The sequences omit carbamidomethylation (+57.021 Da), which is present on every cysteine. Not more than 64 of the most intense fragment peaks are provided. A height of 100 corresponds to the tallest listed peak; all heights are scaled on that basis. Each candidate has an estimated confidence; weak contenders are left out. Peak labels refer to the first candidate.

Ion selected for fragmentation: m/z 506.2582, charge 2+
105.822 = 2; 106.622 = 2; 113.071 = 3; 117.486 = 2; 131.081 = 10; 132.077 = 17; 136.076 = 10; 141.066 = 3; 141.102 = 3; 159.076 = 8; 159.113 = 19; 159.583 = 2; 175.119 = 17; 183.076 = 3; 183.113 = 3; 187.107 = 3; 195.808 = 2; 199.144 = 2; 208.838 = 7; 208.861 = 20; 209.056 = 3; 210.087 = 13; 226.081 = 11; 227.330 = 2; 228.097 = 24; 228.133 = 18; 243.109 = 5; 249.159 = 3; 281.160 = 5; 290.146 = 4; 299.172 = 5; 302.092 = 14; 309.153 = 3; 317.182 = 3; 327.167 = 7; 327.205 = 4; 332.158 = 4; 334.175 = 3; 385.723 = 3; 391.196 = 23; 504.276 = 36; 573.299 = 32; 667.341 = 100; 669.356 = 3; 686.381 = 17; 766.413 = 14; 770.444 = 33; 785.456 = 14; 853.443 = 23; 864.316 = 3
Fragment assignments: {"175.12": "y1+", "290.15": "y2+", "391.20": "y3+", "504.28": "y4+", "667.34": "y5+", "334.18": "y5++", "766.41": "y6+", "853.44": "y7+", "159.08": "b2+", "141.07": "b2-H2O+", "228.10": "b3-H2O+", "327.17": "b4-H2O+", "131.08": "a2+", "159.11": "int SV-CO", "187.11": "int SV", "136.08": "Imm-Y"}
Rank 1: GTSVYLTDR - 99%
Elemental formula: C43H70N12O16
Error: -1.4 ppm
Intensity explained: 53%
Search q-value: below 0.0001
Protein: Ribonuclease R (rnr, A0A3S6QMY6)
Protein's organism: Liquorilactobacillus hordei
Neutral mass: 1010.502 Da
Likely also present: GAVVLPNGTGK (2+, m/z 506.79): b3+ 228.13, b4+ 327.21, y6+ 573.30, y7+ 686.38, y8+ 785.46

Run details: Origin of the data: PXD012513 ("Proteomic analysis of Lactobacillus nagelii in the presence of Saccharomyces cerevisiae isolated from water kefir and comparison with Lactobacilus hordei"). Conditions of this sample: organism: Liquorilactobacillus hordei; strain: TMW 1.1822; material: whole culture cells; treatment: none (single culture); time: 10 hour; medium: water kefir medium. The proteins underwent trypsin digestion. For these measurements the instrument was Q Exactive HF and fragmentation was done by HCD.